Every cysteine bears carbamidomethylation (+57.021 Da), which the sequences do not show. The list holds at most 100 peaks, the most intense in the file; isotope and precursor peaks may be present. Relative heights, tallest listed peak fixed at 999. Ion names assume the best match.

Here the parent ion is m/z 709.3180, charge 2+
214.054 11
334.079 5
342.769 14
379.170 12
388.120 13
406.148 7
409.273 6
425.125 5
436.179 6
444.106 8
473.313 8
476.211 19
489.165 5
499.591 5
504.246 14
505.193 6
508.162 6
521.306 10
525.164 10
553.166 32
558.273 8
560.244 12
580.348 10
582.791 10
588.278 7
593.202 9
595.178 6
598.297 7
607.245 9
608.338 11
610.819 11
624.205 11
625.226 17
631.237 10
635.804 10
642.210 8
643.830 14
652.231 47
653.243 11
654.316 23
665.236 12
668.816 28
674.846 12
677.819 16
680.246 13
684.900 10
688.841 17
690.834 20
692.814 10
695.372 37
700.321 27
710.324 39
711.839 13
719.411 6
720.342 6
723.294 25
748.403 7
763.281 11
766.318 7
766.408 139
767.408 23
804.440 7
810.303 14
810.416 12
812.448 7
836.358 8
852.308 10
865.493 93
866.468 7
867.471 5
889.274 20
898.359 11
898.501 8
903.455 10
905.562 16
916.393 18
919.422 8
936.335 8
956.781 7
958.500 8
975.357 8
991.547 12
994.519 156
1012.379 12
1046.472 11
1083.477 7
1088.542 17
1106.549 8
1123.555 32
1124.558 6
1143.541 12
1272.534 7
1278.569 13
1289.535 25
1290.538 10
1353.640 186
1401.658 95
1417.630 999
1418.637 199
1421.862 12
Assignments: {"489.165": "b4-CH4SO", "505.193": "int(M(ox)EEV)", "521.306": "y5", "525.164": "a4", "553.166": "b4", "608.338": "y6", "635.804": "y12²⁺", "652.231": "b5", "695.372": "y7", "700.321": "prec-H2O²⁺", "748.403": "y8-H2O", "766.408": "y8", "767.408": "y8 iso1", "810.303": "b7", "865.493": "y9", "936.335": "b9-H2O", "994.519": "y10", "1106.549": "y11-NH3", "1123.555": "y11", "1124.558": "y11 iso1", "1417.630": "prec", "1418.637": "prec iso1"}
Best match: M(ox)M(ox)EEVASSGGFLK
ID confidence: firm
Molecular formula: C59H96N14O22S2
Calculated monoisotopic mass: 1416.6265 Da
Matched intensity: 62%
Precursor neutral mass: 1416.621 Da
Order taken from the database: G9-K13

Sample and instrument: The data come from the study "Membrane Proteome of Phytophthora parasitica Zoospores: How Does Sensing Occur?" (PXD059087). Species of origin: Phytophthora nicotianae. Sample details: material: zoospore cell body membrane fraction; time: zoospore stage; medium: V8 liquid medium, then 2% water agar for 7 days, zoospores released in water; extract: membrane-enriched (Mem-PER), SDS-PAGE gel band in-gel tryptic digest. Proteins were subjected to digestion with trypsin. Acquisition instrument: timsTOF Pro.